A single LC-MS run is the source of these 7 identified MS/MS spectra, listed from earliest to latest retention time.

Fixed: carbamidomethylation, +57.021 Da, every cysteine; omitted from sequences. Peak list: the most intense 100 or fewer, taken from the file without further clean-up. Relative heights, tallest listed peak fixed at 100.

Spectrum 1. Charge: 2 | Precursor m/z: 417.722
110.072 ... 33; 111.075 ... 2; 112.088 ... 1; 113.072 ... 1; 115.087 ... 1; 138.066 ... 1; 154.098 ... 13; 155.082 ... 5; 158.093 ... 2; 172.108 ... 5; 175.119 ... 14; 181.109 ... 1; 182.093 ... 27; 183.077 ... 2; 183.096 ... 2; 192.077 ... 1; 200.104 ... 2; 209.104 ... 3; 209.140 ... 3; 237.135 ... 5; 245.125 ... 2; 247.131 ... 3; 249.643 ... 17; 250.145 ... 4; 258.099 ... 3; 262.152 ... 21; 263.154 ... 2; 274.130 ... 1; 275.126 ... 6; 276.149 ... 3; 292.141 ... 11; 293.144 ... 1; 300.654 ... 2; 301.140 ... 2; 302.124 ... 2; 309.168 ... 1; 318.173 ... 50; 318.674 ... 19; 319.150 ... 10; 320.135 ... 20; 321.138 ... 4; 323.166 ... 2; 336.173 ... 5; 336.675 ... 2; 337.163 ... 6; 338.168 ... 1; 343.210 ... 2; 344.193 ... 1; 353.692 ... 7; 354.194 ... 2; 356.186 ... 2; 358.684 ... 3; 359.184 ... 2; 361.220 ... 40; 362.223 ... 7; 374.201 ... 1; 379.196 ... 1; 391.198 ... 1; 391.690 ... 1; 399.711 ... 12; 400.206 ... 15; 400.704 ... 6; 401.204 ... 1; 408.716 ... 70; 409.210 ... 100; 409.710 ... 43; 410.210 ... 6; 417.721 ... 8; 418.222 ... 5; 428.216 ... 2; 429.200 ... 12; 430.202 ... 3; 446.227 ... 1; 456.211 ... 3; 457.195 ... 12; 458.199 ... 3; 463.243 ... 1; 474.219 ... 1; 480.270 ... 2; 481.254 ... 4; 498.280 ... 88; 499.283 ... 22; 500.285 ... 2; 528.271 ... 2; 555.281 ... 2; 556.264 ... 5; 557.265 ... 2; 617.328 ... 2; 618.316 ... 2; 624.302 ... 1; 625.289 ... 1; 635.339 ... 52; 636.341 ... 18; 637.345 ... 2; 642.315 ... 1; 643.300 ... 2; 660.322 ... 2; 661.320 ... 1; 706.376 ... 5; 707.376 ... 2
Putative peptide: QAHHVSR 0.99
Peaks accounted for:
  110.072 H immonium
  111.075 H immonium M+1
  112.088 R-NH3 immonium
  158.093 y1-NH3
  172.108 a2
  175.119 y1
  181.109 int AH-CO
  182.093 b2-H2O
  183.077 b2-NH3
  183.096 b2-H2O M+1
  200.104 b2
  209.104 int AH
  209.140 int HV-CO
  237.135 int HV
  245.125 y2-NH3
  247.131 int HH-CO
  249.643 y4²⁺
  250.145 y4²⁺ M+1
  262.152 y2
  263.154 y2 M+1
  275.126 int HH
  309.168 a3
  318.173 y5²⁺
  318.674 y5²⁺ M+1
  319.150 b3-H2O
  320.135 b3-NH3
  321.138 b3-NH3 M+1
  337.163 b3
  338.168 b3 M+1
  343.210 y3-H2O
  344.193 y3-NH3
  353.692 y6²⁺
  354.194 y6²⁺ M+1
  361.220 y3
  362.223 y3 M+1
  408.716 precursor-H2O²⁺
  409.210 precursor-NH3²⁺
  409.710 precursor-NH3²⁺ M+1
  410.210 precursor-NH3²⁺ M+2
  417.721 precursor²⁺
  418.222 precursor²⁺ M+1
  446.227 a4
  456.211 b4-H2O
  457.195 b4-NH3
  458.199 b4-NH3 M+1
  474.219 b4
  480.270 y4-H2O
  481.254 y4-NH3
  498.280 y4
  499.283 y4 M+1
  500.285 y4 M+2
  555.281 b5-H2O
  556.264 b5-NH3
  557.265 b5-NH3 M+1
  617.328 y5-H2O
  618.316 y5-NH3
  635.339 y5
  636.341 y5 M+1
  637.345 y5 M+2
  642.315 b6-H2O
  643.300 b6-NH3
  660.322 b6
  661.320 b6 M+1
  706.376 y6
  707.376 y6 M+1

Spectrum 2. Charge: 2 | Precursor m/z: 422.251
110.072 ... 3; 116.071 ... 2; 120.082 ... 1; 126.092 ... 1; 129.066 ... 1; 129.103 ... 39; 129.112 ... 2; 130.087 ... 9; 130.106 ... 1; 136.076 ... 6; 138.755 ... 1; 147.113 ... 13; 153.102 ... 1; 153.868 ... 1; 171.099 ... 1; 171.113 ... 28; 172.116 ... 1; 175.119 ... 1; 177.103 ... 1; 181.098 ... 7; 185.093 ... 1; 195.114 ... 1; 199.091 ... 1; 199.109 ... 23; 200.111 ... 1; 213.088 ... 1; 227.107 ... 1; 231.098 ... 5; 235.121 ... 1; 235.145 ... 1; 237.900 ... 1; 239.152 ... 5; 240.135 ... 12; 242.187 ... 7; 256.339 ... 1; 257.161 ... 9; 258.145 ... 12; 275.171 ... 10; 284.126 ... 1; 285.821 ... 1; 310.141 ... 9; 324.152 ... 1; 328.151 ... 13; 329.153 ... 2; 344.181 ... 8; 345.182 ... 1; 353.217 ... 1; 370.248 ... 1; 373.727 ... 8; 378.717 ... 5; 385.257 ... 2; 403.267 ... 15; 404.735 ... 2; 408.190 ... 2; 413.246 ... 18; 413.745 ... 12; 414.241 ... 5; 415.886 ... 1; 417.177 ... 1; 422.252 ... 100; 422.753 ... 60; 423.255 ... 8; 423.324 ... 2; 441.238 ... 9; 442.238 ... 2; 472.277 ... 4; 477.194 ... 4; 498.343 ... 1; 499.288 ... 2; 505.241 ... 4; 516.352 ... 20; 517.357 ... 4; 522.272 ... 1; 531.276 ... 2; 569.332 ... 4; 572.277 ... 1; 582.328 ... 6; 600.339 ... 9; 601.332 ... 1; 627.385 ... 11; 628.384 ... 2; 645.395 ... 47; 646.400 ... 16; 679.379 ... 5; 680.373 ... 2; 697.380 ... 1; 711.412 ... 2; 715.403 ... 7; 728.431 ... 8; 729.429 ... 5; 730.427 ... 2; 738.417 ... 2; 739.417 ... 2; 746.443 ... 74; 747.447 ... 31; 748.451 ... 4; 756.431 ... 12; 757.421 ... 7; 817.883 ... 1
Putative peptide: PTELKQK 0.99
Peaks accounted for:
  129.103 y1-H2O
  130.087 y1-NH3
  130.106 y1-H2O M+1
  147.113 y1
  171.113 a2
  172.116 a2 M+1
  181.098 b2-H2O
  199.109 b2
  200.111 b2 M+1
  213.088 int TE-H2O
  231.098 int TE
  242.187 int LK
  257.161 y2-H2O
  258.145 y2-NH3
  275.171 y2
  310.141 b3-H2O
  328.151 b3
  329.153 b3 M+1
  344.181 int TEL
  345.182 int TEL M+1
  370.248 int LKQ
  373.727 y6²⁺
  385.257 y3-H2O
  403.267 y3
  413.246 precursor-H2O²⁺
  413.745 precursor-H2O²⁺ M+1
  422.252 precursor²⁺
  422.753 precursor²⁺ M+1
  423.255 precursor²⁺ M+2
  441.238 b4
  442.238 b4 M+1
  472.277 int TELK
  498.343 y4-H2O
  499.288 int ELKQ
  516.352 y4
  517.357 y4 M+1
  569.332 b5
  627.385 y5-H2O
  628.384 y5-H2O M+1
  645.395 y5
  646.400 y5 M+1
  679.379 b6-H2O
  728.431 y6-H2O
  729.429 y6-H2O M+1
  730.427 y6-H2O M+2
  746.443 y6
  747.447 y6 M+1
  748.451 y6 M+2

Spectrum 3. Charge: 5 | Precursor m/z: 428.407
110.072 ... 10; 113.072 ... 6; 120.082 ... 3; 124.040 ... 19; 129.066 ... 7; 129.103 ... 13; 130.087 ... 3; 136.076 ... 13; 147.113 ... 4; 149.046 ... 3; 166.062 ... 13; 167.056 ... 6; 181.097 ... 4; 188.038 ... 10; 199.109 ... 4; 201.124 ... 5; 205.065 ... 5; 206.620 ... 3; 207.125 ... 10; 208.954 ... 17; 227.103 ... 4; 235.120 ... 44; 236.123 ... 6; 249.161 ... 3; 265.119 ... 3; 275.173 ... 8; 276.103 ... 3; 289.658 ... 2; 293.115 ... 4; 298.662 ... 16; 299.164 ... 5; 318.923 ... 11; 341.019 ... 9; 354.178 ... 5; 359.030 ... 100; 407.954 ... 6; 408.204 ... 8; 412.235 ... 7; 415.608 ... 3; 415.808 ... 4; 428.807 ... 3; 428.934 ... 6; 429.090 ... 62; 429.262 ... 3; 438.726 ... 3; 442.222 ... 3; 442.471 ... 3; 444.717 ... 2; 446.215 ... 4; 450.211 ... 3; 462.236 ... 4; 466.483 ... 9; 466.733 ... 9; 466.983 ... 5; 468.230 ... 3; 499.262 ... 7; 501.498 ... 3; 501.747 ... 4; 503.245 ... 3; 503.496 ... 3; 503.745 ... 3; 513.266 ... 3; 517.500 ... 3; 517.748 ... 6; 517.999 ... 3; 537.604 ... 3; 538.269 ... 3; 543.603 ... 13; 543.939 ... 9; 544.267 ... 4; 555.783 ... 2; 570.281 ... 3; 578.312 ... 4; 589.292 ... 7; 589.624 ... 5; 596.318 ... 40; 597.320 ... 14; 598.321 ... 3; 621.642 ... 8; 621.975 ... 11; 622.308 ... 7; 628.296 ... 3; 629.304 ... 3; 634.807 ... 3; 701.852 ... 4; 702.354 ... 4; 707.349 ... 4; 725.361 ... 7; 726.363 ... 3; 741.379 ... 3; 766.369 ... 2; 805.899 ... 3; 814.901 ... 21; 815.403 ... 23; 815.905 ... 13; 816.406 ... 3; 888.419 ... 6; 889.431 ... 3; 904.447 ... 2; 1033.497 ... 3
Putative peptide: AGM[Oxidation]PHPETGKDLYEPSHGAK 0.99
Peaks accounted for:
  110.072 H immonium
  129.066 b2
  129.103 y1-H2O
  130.087 y1-NH3
  136.076 Y immonium
  147.113 y1
  201.124 y2-NH3
  206.620 y4²⁺
  275.173 y3
  276.103 b3
  289.658 y6-H2O²⁺
  298.662 y6²⁺
  299.164 y6²⁺ M+1
  354.178 y7-H2O²⁺
  412.235 y4
  415.608 precursor-CH4SO⁵⁺
  415.808 precursor-CH4SO⁵⁺ M+1
  444.717 y8²⁺
  446.215 b5-CH4SO
  450.211 int PSHGA
  499.262 y5
  513.266 int PETGK
  543.603 y15³⁺
  543.939 y15³⁺ M+1
  578.312 y6-H2O
  589.292 y16³⁺
  589.624 y16³⁺ M+1
  596.318 y6
  597.320 y6 M+1
  598.321 y6 M+2
  621.642 y17³⁺
  621.975 y17³⁺ M+1
  622.308 y17³⁺ M+2
  628.296 int PETGKD
  701.852 y13²⁺
  702.354 y13²⁺ M+1
  707.349 y7-H2O
  725.361 y7
  726.363 y7 M+1
  766.369 y14²⁺
  805.899 y15-H2O²⁺
  814.901 y15²⁺
  815.403 y15²⁺ M+1
  815.905 y15²⁺ M+2
  816.406 y15²⁺ M+3
  888.419 y8
  889.431 y8 M+1

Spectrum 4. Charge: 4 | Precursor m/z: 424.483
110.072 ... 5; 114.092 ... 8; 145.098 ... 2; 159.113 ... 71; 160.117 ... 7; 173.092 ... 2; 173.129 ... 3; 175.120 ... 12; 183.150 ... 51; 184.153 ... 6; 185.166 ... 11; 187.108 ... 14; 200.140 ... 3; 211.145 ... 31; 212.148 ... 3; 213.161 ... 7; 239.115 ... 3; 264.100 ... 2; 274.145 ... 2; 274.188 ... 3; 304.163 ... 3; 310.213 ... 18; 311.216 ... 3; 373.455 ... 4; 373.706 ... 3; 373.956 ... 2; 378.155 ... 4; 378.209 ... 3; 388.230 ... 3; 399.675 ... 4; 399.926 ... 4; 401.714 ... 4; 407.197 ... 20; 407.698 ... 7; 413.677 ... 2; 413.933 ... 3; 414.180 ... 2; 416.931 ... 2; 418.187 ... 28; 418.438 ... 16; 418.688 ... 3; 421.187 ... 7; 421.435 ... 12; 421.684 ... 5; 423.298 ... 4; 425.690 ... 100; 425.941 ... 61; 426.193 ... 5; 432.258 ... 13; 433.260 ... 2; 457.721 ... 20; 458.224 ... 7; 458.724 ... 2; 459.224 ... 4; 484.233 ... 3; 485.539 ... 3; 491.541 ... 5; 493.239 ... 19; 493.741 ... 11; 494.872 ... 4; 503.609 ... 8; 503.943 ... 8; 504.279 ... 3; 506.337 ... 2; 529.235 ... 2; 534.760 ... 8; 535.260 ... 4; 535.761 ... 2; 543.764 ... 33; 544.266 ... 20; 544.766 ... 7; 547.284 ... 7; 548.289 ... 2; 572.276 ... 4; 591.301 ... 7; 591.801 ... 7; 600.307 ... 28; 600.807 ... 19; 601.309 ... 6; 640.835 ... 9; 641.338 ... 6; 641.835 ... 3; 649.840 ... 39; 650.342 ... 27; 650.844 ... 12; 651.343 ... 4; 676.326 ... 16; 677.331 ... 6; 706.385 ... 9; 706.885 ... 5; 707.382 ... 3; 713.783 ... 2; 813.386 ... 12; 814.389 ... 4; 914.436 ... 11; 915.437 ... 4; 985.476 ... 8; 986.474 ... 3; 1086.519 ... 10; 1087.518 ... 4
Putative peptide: SVPIVLTATHEDKER 0.99
Peaks accounted for:
  110.072 H immonium
  145.098 int TA-CO
  159.113 a2
  160.117 a2 M+1
  173.092 int TA
  175.120 y1
  183.150 int PI-CO
  184.153 int PI-CO M+1
  185.166 int IV-CO
  187.108 b2
  211.145 int PI
  212.148 int PI M+1
  213.161 int IV
  239.115 int TH
  274.145 y4²⁺
  304.163 y2
  310.213 int VPI
  311.216 int VPI M+1
  407.197 y6²⁺
  407.698 y6²⁺ M+1
  423.298 int PIVL
  432.258 y3
  433.260 y3 M+1
  457.721 y7²⁺
  458.224 y7²⁺ M+1
  458.724 y7²⁺ M+2
  484.233 y8-H2O²⁺
  493.239 y8²⁺
  493.741 y8²⁺ M+1
  503.609 y13³⁺
  503.943 y13³⁺ M+1
  504.279 y13³⁺ M+2
  534.760 y9-H2O²⁺
  535.260 y9-H2O²⁺ M+1
  535.761 y9-H2O²⁺ M+2
  543.764 y9²⁺
  544.266 y9²⁺ M+1
  544.766 y9²⁺ M+2
  547.284 y4
  548.289 y4 M+1
  591.301 y10-H2O²⁺
  591.801 y10-H2O²⁺ M+1
  600.307 y10²⁺
  600.807 y10²⁺ M+1
  601.309 y10²⁺ M+2
  640.835 y11-H2O²⁺
  641.338 y11-H2O²⁺ M+1
  641.835 y11-H2O²⁺ M+2
  649.840 y11²⁺
  650.342 y11²⁺ M+1
  650.844 y11²⁺ M+2
  651.343 y11²⁺ M+3
  676.326 y5
  677.331 y5 M+1
  706.385 y12²⁺
  706.885 y12²⁺ M+1
  707.382 y12²⁺ M+2
  813.386 y6
  814.389 y6 M+1
  914.436 y7
  915.437 y7 M+1
  985.476 y8
  986.474 y8 M+1
  1086.519 y9
  1087.518 y9 M+1

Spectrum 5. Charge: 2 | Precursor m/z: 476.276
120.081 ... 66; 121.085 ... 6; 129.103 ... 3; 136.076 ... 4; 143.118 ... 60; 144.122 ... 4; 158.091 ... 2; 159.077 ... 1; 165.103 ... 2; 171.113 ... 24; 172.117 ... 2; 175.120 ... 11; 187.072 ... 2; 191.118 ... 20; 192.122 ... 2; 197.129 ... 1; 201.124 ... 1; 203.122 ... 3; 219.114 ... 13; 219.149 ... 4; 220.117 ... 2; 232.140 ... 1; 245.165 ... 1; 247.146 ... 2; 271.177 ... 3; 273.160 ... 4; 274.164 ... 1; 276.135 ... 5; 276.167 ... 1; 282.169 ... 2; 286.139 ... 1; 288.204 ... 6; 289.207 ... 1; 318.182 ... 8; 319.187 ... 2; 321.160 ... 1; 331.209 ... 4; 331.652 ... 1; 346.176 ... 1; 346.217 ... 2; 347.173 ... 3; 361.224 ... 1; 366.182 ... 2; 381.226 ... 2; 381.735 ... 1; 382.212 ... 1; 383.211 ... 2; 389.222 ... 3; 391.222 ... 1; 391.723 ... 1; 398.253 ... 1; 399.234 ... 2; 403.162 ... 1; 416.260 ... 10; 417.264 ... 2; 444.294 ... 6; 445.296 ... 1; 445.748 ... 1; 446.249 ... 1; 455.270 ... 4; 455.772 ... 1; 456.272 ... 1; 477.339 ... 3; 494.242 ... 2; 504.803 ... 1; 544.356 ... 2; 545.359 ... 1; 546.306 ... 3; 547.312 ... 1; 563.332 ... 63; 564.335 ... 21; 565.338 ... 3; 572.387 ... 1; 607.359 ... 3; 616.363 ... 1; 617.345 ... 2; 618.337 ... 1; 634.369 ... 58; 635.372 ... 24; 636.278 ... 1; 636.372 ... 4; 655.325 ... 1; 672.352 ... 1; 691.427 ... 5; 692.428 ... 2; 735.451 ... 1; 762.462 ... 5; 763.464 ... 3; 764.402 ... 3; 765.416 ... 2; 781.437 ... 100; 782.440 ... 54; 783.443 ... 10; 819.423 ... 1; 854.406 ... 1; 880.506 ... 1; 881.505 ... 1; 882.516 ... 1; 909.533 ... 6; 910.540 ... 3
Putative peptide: AVFAFQLR 0.99
Peaks accounted for:
  120.081 F immonium
  121.085 F immonium M+1
  143.118 a2
  144.122 a2 M+1
  158.091 y1-NH3
  171.113 b2
  172.117 b2 M+1
  175.120 y1
  191.118 int FA-CO
  192.122 int FA-CO M+1
  219.114 int FA
  219.149 int VF-CO
  220.117 int FA M+1
  247.146 int VF
  271.177 y2-NH3
  276.135 int FQ
  282.169 y4²⁺
  288.204 y2
  289.207 y2 M+1
  318.182 b3
  319.187 b3 M+1
  347.173 int AFQ
  361.224 a4
  366.182 int FAF
  389.222 b4
  391.222 y6²⁺
  391.723 y6²⁺ M+1
  398.253 y3-H2O
  399.234 y3-NH3
  416.260 y3
  417.264 y3 M+1
  494.242 int FAFQ
  546.306 y4-NH3
  547.312 y4-NH3 M+1
  563.332 y4
  564.335 y4 M+1
  565.338 y4 M+2
  617.345 y5-NH3
  634.369 y5
  635.372 y5 M+1
  636.372 y5 M+2
  781.437 y6
  782.440 y6 M+1
  783.443 y6 M+2
  880.506 y7

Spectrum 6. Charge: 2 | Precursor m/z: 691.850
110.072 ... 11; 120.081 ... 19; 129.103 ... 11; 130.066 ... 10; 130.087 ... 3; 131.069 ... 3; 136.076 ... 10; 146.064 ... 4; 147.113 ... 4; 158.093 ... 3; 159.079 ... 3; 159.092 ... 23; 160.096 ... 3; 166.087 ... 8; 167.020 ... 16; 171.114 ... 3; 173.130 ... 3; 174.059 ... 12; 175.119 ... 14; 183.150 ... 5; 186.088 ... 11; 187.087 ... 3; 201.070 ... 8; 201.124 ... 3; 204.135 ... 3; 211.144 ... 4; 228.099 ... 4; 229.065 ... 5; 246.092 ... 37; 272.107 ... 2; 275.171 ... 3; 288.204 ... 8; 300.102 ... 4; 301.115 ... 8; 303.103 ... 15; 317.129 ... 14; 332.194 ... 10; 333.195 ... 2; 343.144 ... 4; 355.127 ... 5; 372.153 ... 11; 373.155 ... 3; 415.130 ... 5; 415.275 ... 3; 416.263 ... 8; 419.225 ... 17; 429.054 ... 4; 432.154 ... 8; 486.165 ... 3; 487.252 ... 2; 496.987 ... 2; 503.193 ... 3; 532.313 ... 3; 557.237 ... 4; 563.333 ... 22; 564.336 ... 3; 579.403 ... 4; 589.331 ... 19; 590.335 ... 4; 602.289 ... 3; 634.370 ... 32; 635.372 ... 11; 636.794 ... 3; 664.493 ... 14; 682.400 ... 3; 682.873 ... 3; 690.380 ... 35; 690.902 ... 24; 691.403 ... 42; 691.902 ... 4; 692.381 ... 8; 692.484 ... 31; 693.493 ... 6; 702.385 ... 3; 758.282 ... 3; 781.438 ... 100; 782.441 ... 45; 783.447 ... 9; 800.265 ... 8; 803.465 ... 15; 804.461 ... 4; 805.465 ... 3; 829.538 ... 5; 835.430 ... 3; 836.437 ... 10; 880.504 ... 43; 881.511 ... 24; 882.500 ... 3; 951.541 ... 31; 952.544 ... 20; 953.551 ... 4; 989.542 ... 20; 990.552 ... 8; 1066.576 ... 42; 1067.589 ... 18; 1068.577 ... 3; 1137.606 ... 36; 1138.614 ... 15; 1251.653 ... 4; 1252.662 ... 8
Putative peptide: MNADAVFAFQLR 0.99
Peaks accounted for:
  120.081 F immonium
  158.093 y1-NH3
  171.114 int AV
  175.119 y1
  186.088 int NA
  229.065 b2-NH3
  246.092 b2
  288.204 y2
  300.102 b3-NH3
  301.115 int NAD
  317.129 b3
  372.153 int NADA
  373.155 int NADA M+1
  415.130 b4-NH3
  416.263 y3
  432.154 b4
  486.165 b5-NH3
  503.193 b5
  563.333 y4
  564.336 y4 M+1
  634.370 y5
  635.372 y5 M+1
  781.438 y6
  782.441 y6 M+1
  783.447 y6 M+2
  880.504 y7
  881.511 y7 M+1
  951.541 y8
  952.544 y8 M+1
  953.551 y8 M+2
  1066.576 y9
  1137.606 y10
  1138.614 y10 M+1
  1251.653 y11

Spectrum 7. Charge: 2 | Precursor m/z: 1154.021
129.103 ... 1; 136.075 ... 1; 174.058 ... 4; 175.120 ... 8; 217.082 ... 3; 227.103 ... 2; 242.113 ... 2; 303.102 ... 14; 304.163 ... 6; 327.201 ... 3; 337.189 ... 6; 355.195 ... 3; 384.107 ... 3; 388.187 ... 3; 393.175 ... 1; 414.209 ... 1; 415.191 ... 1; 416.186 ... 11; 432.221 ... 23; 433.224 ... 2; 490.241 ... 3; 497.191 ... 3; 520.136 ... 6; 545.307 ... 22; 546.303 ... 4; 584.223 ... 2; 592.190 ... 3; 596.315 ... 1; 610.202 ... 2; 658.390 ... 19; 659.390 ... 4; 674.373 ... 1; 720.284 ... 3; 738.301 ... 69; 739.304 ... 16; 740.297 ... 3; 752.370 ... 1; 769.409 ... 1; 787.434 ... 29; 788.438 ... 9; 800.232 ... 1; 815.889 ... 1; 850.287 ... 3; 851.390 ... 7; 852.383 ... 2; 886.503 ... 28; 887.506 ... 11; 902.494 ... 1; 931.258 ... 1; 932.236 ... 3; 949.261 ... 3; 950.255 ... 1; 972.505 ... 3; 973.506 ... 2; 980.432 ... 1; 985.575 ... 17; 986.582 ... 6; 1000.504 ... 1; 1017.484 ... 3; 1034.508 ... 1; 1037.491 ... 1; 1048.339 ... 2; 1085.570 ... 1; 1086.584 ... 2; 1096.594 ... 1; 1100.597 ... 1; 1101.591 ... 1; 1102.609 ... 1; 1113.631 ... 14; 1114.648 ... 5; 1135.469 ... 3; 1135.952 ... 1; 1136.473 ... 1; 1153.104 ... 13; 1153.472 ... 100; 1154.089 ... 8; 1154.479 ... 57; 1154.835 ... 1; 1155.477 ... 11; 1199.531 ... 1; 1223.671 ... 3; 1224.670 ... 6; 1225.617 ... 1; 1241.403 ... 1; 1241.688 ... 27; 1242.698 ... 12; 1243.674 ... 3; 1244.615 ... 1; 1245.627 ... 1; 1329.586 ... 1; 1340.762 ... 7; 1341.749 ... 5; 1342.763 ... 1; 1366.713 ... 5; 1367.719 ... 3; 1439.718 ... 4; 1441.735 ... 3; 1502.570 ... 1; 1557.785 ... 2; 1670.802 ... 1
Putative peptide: DSCDVN[Deamidated]DCVQQVVELLQER 0.98
Peaks accounted for:
  175.120 y1
  304.163 y2
  414.209 y3-H2O
  415.191 y3-NH3
  432.221 y3
  433.224 y3 M+1
  545.307 y4
  658.390 y5
  659.390 y5 M+1
  787.434 y6
  788.438 y6 M+1
  886.503 y7
  887.506 y7 M+1
  985.575 y8
  986.582 y8 M+1
  1048.339 b9-H2O
  1113.631 y9
  1223.671 y10-H2O
  1224.670 y10-NH3
  1241.688 y10
  1242.698 y10 M+1
  1340.762 y11

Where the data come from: Sample source (organism): Homo sapiens. The data were collected using HCD fragmentation.